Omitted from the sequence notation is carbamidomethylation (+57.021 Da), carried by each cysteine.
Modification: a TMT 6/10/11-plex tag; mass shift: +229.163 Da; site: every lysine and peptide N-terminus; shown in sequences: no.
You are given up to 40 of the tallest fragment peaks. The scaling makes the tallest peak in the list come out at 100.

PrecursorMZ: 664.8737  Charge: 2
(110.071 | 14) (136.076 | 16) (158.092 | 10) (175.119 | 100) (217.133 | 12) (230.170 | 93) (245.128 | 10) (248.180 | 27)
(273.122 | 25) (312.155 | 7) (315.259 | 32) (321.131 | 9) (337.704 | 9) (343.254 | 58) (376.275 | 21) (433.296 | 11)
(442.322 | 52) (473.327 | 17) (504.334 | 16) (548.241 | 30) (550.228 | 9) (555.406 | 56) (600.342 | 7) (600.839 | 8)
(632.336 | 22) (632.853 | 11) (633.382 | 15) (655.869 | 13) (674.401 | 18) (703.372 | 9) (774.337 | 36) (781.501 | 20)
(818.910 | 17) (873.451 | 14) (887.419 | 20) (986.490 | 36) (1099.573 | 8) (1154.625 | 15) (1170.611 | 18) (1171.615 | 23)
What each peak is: {"y1-NH3": 158.092, "y1": 175.119, "whole tag": 230.170, "y2-NH3": 273.122, "a1": 315.259, "b1": 343.254, "b2": 442.322, "y5": 548.241, "b3": 555.406, "precursor-H2O 2+": 655.869, "y7": 774.337, "b5": 781.501, "y8": 887.419, "y9": 986.490, "b9": 1154.625}
Proposed peptides: {"IVLPEGNSDR": "99%"}
PTMs: only the fixed ones | Error: +2.2 ppm | Intensity explained: 63% | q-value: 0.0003 | Observed mass: 1327.733 Da | Order not fixed by the main ion series: P4-E5, G6-D9

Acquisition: Sample species: Oceanidesulfovibrio marinus. Sample details: run type: fraction series; strain: CS1; material: cells. Digestion protease: trypsin. The mass spectrometer used was Q Exactive Plus, with HCD as the fragmentation method.